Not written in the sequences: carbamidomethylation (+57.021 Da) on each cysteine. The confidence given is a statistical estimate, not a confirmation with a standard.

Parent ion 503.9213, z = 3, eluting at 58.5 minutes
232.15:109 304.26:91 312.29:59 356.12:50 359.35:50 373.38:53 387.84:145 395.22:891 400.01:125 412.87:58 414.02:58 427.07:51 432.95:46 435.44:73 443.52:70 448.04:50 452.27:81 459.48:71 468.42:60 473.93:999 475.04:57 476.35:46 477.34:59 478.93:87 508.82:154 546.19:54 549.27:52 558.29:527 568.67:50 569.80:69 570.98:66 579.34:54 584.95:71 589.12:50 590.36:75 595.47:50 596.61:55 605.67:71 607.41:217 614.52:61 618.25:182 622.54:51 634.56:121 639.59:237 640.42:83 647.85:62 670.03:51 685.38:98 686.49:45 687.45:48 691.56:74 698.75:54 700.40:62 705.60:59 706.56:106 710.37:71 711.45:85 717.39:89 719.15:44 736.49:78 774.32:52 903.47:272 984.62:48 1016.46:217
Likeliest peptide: IWNGM(+15.99)VGELVYGR
Match confidence: secure, 99%
Elemental formula: C68H104N18O19S
Mass error: -1.7 ppm
Explained intensity: 43%
Bond coverage: 7 of 12
Precursor neutral mass: 1508.742 Da
Residues whose order the peaks leave open: I1-M5, G12-R13
Explained peaks:
395.22,y3
558.29,b10 2+
903.47,b8
1016.46,b9
607.41,y5
618.25,b5
508.82,b9 2+
387.84,b7 2+
232.15,y2
304.26,y5 2+
717.39,b6
452.27,b8 2+
736.49,y6
774.32,b7
359.35,b6 2+

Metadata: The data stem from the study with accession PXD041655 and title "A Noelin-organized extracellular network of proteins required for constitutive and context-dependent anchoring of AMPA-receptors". Species in the dataset: Mus musculus and Rattus norvegicus. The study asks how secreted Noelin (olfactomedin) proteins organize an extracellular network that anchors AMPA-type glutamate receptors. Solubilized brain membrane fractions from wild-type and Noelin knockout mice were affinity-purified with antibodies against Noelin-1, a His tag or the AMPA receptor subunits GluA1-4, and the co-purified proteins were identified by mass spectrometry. Sample details: method: Orbitrap Elite, nanoLC-MS/MS, CID top-10, positive; genotype: Noelin-1/2/3 triple knockout; treatment: affinity purification with anti-GluA1-4 antibody mix. Proteins were digested with trypsin. Note that fragmentation was by CID. Fragments were measured at unit resolution, so match them within 0.5 m/z.